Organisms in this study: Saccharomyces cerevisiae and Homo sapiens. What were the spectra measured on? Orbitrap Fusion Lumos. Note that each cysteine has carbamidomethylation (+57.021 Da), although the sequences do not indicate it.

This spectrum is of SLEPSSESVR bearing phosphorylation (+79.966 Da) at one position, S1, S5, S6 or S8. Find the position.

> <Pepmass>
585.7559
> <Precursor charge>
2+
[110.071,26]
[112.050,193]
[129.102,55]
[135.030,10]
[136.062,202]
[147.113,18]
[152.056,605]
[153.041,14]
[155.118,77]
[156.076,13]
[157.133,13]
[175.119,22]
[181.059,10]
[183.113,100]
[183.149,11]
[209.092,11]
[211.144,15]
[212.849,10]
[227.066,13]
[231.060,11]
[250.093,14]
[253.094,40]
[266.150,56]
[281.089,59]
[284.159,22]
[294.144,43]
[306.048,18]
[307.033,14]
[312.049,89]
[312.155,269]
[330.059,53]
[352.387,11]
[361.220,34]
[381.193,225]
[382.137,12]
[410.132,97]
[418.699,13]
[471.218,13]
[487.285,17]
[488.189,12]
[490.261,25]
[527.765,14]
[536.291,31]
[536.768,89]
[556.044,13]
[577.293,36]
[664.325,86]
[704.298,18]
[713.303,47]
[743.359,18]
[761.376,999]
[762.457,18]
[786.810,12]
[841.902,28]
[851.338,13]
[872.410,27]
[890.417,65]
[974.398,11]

The site is S1, and the peptide is written S[Phospho]LEPSSESVR. y7 2+ at 381.193, b3 at 410.132 and y7 at 761.376: consistent with S1, not with S5. y7 2+ at 381.193, b3 at 410.132 and y7 at 761.376 can be matched with the modification on S1, but not with it on S6. y7 2+ at 381.193, b3 at 410.132 and y7 at 761.376 can be matched with the modification on S1, but not with it on S8.

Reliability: 0.99
Annotated peaks:
ion	m/z
y1	175.119
b2-H3PO4	183.113
a2	253.094
b2	281.089
b3-H3PO4	312.155
y3	361.220
y7 2+	381.193
a3	382.137
b3	410.132
y4	490.261
p-H3PO4 2+	536.768
y5	577.293
y6	664.325
y7	761.376
y8-H2O	872.410
y8	890.417